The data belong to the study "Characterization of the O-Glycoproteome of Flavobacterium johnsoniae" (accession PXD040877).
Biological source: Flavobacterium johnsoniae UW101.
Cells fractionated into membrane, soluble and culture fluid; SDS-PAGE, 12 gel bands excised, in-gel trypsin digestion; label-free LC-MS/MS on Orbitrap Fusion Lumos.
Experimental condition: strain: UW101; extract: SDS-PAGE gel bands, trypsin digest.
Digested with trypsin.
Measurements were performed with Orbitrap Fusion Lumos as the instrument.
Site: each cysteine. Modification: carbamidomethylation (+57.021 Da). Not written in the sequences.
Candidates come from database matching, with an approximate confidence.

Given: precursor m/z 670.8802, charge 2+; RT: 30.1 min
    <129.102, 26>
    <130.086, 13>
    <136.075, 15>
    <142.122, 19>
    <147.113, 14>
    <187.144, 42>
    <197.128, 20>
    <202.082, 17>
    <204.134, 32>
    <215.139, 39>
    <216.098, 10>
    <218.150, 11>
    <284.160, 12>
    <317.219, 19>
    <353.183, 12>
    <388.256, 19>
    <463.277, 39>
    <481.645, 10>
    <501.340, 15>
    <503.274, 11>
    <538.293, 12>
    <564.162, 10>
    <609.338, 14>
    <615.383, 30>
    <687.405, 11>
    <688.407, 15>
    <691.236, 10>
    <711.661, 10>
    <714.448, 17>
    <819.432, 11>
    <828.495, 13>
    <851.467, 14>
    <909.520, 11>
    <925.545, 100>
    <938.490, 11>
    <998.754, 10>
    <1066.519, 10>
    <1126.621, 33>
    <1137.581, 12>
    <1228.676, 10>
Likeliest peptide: ITSNPNVNLALGK, 99%
Chemical formula: C58H101N17O19 | Theoretical neutral mass: 1339.7460 Da | Precursor error: -0.1 ppm | Explained intensity: 68% | Bonds covered: 10 of 12 | Protein: Candidate beta-1,3-glucanase Glycoside hydrolase family 16 (Fjoh_4177, A5FC91) | Organism: Flavobacterium johnsoniae | Measured neutral mass: 1339.746 Da | Order not shown by the fragments: I1-T2, S3-N4
Interpreted peaks: 129.10: y1-H2O, 130.09: y1-NH3, 147.11: y1, 187.14: a2, 197.13: b2-H2O, 202.08: int. SN, 204.13: y2, 215.14: b2, 284.16: b3-H2O, 317.22: y3, 388.26: y4, 463.28: y9++, 501.34: y5, 609.34: int. PNVNLA, 615.38: y6, 714.45: y7, 828.50: y8, 925.55: y9, 1126.62: y11